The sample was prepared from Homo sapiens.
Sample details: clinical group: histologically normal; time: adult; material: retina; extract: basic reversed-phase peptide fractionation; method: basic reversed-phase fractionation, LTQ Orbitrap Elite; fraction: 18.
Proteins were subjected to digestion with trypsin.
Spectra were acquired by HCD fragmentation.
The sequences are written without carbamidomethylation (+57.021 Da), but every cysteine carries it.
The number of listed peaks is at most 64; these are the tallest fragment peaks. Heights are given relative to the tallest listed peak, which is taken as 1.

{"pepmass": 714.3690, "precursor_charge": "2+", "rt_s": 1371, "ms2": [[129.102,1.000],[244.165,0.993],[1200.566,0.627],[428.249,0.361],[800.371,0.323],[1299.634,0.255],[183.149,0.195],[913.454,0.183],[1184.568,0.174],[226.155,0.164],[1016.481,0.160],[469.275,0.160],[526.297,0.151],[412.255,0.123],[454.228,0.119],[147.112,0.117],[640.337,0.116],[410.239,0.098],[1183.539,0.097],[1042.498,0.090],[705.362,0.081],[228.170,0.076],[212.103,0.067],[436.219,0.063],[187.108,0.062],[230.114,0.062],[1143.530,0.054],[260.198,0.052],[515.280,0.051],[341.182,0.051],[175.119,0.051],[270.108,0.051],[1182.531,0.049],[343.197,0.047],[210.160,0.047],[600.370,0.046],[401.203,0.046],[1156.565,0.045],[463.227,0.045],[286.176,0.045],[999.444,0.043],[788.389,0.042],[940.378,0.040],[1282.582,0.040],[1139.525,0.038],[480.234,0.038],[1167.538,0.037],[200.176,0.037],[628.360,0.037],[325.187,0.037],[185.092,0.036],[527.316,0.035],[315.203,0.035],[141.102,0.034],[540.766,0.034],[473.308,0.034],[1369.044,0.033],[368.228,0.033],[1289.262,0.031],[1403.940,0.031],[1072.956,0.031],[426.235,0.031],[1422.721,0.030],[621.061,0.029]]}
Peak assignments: 129.10 [y1-H2O+], 244.17 [y2+], 1200.57 [y12+], 800.37 [y8+], 1299.63 [y13+], 913.45 [y9+], 1184.57 [b12+], 226.16 [y2-H2O+], 1016.48 [b10+], 469.28 [y5+], 526.30 [y6+], 412.26 [y4+], 147.11 [y1+], 640.34 [y7+], 1183.54 [y12-NH3+], 1042.50 [y10+], 705.36 [prec-H2O++], 228.17 [b2+], 212.10 [internal GGP], 515.28 [b5+], 210.16 [b2-H2O+], 600.37 [a6+], 401.20 [internal GTEI], 788.39 [b7+], 480.23 [b9++], 1167.54 [b12-NH3+], 200.18 [a2+], 628.36 [b6+], 315.20 [y3+], 368.23 [b4-H2O+]
Sequences that fit:
#1 KVGTEICNGGPAPK, near certain, 99%
Molecular formula: C60H102N18O20S
Error: -0.3 ppm
Share of listed intensity explained: 73%
Bonds covered: 12 of 13
Neutral mass: 1426.723 Da
Stretches of unproven order: G3-T4